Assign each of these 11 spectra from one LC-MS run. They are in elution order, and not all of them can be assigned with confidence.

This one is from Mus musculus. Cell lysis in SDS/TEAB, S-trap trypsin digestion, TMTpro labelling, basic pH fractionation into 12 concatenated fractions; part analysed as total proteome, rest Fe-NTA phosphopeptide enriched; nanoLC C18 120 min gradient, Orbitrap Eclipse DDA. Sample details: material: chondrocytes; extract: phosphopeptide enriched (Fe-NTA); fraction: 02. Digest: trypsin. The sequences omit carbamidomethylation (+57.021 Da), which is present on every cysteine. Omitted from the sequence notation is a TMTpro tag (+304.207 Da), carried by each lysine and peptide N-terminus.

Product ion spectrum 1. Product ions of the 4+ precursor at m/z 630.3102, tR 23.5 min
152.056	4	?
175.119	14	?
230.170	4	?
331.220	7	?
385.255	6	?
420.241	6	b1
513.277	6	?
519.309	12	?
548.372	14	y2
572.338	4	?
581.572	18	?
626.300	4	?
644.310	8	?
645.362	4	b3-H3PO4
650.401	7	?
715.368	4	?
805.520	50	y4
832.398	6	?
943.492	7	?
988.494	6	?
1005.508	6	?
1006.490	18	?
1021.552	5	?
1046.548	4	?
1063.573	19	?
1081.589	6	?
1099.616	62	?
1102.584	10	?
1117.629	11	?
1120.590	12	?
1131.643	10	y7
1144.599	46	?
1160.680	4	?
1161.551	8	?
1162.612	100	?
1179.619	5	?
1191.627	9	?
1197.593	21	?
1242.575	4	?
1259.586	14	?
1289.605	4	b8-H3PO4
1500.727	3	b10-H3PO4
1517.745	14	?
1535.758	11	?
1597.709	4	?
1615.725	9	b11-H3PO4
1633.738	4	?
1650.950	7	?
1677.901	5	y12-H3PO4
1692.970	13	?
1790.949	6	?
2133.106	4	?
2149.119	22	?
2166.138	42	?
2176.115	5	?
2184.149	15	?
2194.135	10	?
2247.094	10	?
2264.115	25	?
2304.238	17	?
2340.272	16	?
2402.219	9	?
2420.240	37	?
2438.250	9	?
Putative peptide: DRS[Phospho]PHRSS[Phospho]PNDTRPK (prob. 0.70) / DRS[Phospho]PHRS[Phospho]SPNDTRPK (prob. 0.15)
Same sequence; the site is what is uncertain.
Protein: PHD finger protein 6 (Phf6, Q9D4J7)
Protein positions: 197-211
Protein's organism: Mus musculus

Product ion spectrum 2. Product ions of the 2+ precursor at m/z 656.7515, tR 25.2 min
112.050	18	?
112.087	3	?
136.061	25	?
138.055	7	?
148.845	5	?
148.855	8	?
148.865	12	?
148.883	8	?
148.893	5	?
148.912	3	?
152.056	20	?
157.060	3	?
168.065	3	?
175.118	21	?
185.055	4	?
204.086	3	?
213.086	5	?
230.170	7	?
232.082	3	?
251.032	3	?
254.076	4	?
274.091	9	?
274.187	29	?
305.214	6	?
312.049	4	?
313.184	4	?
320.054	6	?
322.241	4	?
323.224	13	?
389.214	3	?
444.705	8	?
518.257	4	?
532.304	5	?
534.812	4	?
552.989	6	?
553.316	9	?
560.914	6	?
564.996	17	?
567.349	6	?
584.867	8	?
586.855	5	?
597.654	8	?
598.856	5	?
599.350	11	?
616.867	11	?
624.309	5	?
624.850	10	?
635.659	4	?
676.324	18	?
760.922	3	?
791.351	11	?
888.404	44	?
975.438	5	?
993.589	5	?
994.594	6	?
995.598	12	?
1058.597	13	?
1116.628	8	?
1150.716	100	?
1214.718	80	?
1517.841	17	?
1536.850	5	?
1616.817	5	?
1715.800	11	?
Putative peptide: unknown

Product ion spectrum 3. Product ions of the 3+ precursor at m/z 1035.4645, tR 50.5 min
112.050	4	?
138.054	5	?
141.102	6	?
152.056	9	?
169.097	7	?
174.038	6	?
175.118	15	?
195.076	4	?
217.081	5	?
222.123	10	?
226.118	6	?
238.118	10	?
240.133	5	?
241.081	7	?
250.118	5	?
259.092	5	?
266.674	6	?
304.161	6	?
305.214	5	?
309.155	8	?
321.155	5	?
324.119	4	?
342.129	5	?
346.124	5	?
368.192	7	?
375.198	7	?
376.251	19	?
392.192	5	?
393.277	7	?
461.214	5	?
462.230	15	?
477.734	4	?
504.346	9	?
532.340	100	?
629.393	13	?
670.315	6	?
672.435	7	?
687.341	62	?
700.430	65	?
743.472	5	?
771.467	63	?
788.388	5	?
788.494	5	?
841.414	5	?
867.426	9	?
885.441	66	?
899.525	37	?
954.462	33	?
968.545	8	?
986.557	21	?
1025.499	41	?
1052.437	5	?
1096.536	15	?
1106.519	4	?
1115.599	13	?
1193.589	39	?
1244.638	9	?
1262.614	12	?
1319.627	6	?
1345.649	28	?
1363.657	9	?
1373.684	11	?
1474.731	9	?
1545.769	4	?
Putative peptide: not identified

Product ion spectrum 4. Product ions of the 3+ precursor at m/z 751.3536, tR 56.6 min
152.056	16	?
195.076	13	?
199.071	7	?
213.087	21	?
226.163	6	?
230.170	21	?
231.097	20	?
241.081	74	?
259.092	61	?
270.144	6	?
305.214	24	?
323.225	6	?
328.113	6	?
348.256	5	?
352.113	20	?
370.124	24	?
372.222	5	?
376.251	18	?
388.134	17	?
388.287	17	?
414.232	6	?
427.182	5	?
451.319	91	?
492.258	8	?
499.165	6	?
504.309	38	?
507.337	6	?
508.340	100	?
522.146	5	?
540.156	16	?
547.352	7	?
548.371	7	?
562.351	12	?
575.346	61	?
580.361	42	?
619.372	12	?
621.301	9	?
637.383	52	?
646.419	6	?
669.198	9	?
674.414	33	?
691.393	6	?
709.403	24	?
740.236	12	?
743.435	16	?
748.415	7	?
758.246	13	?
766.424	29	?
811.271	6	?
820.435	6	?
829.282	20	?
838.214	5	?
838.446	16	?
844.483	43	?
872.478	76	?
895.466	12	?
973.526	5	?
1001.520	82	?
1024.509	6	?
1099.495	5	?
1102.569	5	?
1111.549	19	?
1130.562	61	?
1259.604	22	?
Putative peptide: no confident match

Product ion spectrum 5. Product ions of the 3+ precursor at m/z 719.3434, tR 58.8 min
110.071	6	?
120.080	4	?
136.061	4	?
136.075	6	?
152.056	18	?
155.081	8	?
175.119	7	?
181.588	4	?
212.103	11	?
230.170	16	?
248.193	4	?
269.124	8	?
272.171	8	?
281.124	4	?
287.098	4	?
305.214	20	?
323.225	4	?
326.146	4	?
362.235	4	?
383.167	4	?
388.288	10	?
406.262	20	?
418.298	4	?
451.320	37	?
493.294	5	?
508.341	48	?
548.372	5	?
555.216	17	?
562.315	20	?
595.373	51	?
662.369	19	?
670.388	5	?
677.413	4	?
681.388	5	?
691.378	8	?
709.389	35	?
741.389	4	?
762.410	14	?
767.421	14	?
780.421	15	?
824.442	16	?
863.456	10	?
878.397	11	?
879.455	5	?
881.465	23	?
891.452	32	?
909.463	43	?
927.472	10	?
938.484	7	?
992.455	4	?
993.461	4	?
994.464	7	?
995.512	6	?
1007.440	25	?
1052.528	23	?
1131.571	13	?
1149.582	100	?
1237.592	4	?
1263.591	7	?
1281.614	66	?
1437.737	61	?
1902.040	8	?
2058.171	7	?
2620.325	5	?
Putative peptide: unidentified

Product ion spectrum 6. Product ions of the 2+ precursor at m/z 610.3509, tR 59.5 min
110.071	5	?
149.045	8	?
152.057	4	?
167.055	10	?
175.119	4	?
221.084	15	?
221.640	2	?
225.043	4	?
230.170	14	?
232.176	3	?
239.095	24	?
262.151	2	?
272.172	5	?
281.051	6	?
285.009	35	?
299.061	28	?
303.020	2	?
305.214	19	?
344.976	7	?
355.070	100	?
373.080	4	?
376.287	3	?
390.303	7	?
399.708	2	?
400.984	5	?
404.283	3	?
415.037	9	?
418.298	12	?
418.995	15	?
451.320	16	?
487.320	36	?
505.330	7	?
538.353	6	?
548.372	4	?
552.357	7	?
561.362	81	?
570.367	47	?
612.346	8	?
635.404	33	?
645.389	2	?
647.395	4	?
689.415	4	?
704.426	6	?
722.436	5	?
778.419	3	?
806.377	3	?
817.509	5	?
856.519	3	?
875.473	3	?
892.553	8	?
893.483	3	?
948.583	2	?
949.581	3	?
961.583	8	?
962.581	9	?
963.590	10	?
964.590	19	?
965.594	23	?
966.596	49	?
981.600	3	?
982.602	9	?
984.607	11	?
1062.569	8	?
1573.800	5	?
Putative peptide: unknown

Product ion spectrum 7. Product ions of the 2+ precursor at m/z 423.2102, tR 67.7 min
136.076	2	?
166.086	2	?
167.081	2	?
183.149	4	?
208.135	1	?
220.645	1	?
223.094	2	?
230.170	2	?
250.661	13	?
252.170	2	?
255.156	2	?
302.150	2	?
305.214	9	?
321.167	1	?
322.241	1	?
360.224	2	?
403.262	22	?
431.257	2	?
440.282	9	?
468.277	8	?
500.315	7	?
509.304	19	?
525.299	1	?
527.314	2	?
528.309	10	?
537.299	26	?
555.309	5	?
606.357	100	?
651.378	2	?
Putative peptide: no confident match

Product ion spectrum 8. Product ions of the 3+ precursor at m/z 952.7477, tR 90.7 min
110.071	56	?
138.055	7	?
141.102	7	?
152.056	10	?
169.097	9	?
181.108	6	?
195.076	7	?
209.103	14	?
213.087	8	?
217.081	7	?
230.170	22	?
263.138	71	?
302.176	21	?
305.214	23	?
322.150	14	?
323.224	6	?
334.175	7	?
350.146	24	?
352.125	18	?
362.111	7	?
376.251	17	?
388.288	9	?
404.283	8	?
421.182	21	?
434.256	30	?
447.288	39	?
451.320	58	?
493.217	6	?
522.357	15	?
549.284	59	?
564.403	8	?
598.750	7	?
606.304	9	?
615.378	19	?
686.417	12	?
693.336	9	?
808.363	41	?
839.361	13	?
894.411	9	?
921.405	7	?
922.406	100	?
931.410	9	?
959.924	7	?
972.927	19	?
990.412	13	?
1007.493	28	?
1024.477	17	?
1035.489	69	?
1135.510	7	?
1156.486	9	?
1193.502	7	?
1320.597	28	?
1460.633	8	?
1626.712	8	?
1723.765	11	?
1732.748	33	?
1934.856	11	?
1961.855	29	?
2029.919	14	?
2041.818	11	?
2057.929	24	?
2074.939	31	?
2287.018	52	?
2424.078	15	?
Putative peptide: no peptide assigned

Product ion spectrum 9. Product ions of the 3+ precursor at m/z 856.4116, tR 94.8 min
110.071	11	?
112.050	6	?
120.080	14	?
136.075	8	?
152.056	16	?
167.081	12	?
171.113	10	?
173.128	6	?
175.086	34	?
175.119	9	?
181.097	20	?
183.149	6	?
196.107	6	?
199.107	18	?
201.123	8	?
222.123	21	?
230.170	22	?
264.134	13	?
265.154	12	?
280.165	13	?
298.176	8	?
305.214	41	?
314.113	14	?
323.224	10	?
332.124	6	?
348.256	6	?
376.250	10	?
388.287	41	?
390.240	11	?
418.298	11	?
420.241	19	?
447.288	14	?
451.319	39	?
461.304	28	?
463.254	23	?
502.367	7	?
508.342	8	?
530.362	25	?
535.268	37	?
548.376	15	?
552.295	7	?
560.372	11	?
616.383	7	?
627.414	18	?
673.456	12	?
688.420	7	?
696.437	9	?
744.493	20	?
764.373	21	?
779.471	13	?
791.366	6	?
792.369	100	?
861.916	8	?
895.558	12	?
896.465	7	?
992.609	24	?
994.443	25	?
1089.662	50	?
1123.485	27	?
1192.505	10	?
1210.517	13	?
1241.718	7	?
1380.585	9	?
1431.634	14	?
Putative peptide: no peptide assigned

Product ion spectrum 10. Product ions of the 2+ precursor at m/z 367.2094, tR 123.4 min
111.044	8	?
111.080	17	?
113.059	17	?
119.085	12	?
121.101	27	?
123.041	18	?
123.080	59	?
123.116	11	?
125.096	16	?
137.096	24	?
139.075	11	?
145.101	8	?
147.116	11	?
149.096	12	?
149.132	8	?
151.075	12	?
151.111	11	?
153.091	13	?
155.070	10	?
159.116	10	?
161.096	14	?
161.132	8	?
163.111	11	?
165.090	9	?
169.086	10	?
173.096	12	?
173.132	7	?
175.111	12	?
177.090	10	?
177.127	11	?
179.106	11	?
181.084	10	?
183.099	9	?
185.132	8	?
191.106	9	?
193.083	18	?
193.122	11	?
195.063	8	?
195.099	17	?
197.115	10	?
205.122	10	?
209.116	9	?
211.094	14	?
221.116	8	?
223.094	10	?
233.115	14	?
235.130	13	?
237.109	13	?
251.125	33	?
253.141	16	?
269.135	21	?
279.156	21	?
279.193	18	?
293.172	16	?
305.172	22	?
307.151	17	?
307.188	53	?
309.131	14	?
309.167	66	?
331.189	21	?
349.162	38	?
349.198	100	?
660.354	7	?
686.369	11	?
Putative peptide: no peptide assigned

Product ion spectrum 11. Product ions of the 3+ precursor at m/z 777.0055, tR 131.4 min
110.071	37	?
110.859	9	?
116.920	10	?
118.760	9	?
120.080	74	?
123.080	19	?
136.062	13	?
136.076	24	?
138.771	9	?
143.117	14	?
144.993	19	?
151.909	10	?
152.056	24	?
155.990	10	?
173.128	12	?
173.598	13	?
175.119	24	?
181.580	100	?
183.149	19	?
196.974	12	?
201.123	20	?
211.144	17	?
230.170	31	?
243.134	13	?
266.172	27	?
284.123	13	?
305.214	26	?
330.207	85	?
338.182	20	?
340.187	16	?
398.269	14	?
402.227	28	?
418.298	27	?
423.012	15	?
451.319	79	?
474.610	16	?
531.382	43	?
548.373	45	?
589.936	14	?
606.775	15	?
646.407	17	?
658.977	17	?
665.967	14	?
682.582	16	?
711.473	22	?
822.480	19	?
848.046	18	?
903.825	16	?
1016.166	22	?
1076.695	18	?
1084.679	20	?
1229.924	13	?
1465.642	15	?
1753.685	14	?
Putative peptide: unassigned